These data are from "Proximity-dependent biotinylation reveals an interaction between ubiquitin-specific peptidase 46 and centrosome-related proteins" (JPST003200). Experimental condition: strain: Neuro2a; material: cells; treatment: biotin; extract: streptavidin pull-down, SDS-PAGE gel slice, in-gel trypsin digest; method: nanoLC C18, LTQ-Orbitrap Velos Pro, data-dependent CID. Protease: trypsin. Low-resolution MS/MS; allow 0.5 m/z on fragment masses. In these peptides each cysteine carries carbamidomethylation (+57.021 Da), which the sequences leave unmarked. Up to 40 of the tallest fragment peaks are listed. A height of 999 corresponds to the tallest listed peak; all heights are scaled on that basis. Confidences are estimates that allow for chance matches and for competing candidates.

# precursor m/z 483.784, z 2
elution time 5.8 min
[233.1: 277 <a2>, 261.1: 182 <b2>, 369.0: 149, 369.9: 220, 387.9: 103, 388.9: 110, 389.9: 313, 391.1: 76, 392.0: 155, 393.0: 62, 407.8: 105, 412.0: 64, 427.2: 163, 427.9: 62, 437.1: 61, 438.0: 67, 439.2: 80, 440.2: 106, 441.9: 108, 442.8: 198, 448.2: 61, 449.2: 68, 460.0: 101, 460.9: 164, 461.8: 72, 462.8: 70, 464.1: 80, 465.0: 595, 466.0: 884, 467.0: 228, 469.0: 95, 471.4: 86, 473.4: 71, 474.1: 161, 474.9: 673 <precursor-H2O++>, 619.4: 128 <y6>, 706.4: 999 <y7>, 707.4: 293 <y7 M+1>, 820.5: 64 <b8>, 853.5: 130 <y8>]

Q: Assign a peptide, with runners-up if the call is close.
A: LFSSSGLKK (prob. 99%)

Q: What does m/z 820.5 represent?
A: Identity of m/z 820.5: b8 - the first 8 residues (LFSSSGLK), charge 1+.